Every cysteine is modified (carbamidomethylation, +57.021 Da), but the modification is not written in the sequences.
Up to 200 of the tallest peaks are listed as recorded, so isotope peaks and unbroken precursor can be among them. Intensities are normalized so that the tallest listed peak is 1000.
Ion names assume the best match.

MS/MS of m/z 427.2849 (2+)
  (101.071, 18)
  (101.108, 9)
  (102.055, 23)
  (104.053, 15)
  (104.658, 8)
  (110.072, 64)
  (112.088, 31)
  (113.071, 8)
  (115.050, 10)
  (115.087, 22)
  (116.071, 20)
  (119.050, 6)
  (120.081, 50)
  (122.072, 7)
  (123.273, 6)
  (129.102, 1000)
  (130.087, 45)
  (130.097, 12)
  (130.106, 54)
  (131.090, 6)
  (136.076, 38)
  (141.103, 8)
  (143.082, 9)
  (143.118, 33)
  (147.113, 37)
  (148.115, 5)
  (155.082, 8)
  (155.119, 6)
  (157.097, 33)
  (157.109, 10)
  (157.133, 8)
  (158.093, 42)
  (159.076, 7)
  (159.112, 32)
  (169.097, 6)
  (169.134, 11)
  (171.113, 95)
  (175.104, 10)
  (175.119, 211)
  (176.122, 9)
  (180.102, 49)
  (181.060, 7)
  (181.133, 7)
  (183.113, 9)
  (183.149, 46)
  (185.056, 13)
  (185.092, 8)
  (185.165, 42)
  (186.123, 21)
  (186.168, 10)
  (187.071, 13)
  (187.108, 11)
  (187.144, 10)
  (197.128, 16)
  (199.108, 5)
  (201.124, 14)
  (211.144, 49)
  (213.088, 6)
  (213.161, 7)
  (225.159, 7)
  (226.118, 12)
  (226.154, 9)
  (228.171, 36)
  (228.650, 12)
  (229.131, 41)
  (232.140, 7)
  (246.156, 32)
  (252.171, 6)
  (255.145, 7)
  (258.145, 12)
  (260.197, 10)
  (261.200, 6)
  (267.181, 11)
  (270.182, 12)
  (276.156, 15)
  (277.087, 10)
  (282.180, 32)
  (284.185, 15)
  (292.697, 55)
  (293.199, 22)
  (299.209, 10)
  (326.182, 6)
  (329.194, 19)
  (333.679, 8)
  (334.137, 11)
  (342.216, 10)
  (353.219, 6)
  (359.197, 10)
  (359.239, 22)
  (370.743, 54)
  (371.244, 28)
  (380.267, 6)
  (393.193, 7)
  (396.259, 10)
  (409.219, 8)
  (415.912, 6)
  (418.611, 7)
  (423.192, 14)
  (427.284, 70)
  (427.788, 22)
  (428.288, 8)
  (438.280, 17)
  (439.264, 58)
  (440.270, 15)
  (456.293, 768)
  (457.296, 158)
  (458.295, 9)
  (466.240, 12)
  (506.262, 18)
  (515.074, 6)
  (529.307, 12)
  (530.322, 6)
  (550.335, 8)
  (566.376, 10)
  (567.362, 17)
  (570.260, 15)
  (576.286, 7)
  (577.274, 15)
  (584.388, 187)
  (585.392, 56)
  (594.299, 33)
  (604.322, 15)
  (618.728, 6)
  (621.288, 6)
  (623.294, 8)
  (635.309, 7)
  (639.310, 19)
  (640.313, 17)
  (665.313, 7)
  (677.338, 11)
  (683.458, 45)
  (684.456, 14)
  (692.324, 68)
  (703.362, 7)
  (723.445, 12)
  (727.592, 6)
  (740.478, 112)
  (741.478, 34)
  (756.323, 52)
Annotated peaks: GV-CO internal at 129.102; y4 at 456.293; y1 at 175.119; y5 at 584.388; y4 13C at 457.296; y7 at 740.478; b2 at 171.113; parent²⁺ at 427.284; y4-NH3 at 439.264; y5 13C at 585.392; y5²⁺ at 292.697; GV-CO internal 13C at 130.106; y7²⁺ at 370.743; PL internal at 211.144; PL-CO internal at 183.149; y6 at 683.458; y1-NH3 at 158.093; y2-NH3 at 229.131; VK internal at 228.171; y7 13C at 741.478; a2 at 143.118; GV internal at 157.097; y2 at 246.156; PLA internal at 282.180; imm R-NH3 at 112.088; y7²⁺ 13C at 371.244; parent²⁺ 13C at 427.788; y5²⁺ 13C at 293.199; y3 at 359.239; y4-H2O at 438.280; y5-NH3 at 567.362; y5-NH3²⁺ at 284.185; y4-NH3 13C at 440.270; y6 13C at 684.456; y7-NH3 at 723.445; y4²⁺ at 228.650; b3 at 270.182; y1-H2O at 157.109; y3-NH3 at 342.216; y1 13C at 176.122; imm K at 101.108; y4 13C2 at 458.295; KP internal at 226.154; parent²⁺ 13C2 at 428.288; b3-H2O at 252.171; b4-H2O at 380.267
Peptide matches: {"LGVKPLAR": "99%"}
Mass error: +0.8 ppm
Cleavages seen: 7 of 7
Source protein: Acetyl-CoA C-acyltransferase (L490_4778, A0ABR4RIR6)
Position in protein: 268-275
Species: Bordetella bronchiseptica
Neutral mass: 852.555 Da
Residues whose order the peaks leave open: none

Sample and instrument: organism=Bordetella bronchiseptica. French press lysis; ultracentrifugation into soluble and insoluble fractions; short SDS-PAGE stacking, one gel slice per sample, in-gel trypsin digestion; nanoLC C18 500 mm, 170 min gradient; Q Exactive HCD top-15 DDA. Recorded for this sample: material: cells; medium: Stainer-Scholte medium. Cleavage enzyme: trypsin. The spectra were recorded on Q Exactive.